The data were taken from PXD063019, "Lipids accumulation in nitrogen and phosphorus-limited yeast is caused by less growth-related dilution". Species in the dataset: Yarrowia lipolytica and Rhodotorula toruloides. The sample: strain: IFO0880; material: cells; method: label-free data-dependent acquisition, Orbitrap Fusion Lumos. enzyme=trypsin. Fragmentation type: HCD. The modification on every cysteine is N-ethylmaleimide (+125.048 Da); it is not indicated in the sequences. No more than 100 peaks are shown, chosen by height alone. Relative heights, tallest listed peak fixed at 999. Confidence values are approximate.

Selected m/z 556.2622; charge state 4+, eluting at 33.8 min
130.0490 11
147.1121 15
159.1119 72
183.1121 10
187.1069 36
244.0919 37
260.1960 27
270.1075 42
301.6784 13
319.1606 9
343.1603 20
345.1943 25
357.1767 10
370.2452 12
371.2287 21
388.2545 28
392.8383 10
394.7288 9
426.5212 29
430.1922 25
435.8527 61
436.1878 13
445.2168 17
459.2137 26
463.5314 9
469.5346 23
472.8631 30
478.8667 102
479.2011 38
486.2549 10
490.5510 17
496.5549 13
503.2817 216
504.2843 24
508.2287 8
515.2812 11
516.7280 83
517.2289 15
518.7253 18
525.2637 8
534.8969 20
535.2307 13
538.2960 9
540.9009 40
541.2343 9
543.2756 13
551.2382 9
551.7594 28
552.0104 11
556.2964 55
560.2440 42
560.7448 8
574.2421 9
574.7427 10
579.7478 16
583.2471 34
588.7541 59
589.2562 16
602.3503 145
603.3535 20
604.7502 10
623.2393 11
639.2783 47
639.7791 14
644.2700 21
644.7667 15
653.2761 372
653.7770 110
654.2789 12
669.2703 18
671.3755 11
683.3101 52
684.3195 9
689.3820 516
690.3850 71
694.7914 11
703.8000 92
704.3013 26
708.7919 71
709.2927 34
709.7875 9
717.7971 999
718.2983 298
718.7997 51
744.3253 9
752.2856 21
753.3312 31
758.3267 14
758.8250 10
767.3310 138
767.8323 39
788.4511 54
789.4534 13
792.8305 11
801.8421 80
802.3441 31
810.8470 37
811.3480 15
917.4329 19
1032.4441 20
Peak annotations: b13(2+) at 717.7971, y6 at 689.3820, b12(2+) at 653.2761, b13(2+) isotope at 718.2983, y4 at 503.2817, y5 at 602.3503, b14(2+) at 767.3310, b12(2+) isotope at 653.7770, b13(3+) at 478.8667, b9(2+) at 516.7280, b15-H2O(2+) at 801.8421, int. VS-CO at 159.1119, b13-H2O(2+) at 708.7919, y6 isotope at 690.3850, b12(3+) at 435.8527, b11(2+) at 588.7541, y7 at 788.4511, b6 at 683.3101, b13(2+) 2nd isotope at 718.7997, b3 at 270.1075, b10(2+) at 560.2440, b15(3+) at 540.9009, b14(2+) isotope at 767.8323, b13(3+) isotope at 479.2011, int. DQ at 244.0919, b15(2+) at 810.8470, int. VS at 187.1069, b13-H2O(2+) isotope at 709.2927, b15-H2O(2+) isotope at 802.3441, precursor-H2O(4+) at 551.7594, y3 at 388.2545, y2 at 260.1960, b8(2+) at 459.2137, int. SVDQ at 430.1922, y6(2+) at 345.1943, y4 isotope at 504.2843, y3-NH3 at 371.2287, b12-H2O(2+) at 644.2700, y5 isotope at 603.3535, int. VDQ at 343.1603, b9 at 1032.4441, b11(2+) isotope at 589.2562, b11-H2O(2+) at 579.7478, y1 at 147.1121, b9(2+) isotope at 517.2289, b15(2+) isotope at 811.3480, b12-H2O(2+) isotope at 644.7667, b14-H2O(2+) at 758.3267, b12(3+) isotope at 436.1878, y5(2+) at 301.6784, y10-H2O(2+) at 543.2756, y7 isotope at 789.4534, y3-H2O at 370.2452, b12(2+) 2nd isotope at 654.2789, precursor-NH3(4+) at 552.0104, y6-H2O at 671.3755, int. PHDSGE at 623.2393, y4-NH3 at 486.2549, int. DQL at 357.1767, b14-H2O(2+) isotope at 758.8250, b11(3+) at 392.8383, y7(2+) at 394.7288, b6 isotope at 684.3195, b15(3+) isotope at 541.2343, b10-H2O(2+) at 551.2382, b10(2+) isotope at 560.7448
Hits:
#1 PGDQREPHDSGEEVSVDQLK [0.99]
Elemental formula: C91H144N28O37
Calculated monoisotopic mass: 2221.0247 Da
Precursor error: -2.3 ppm
Intensity explained: 87%
Bond coverage: 14 of 19
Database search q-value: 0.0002
Order not fixed by the main ion series: P1-D3, Q4-E6, P7-H8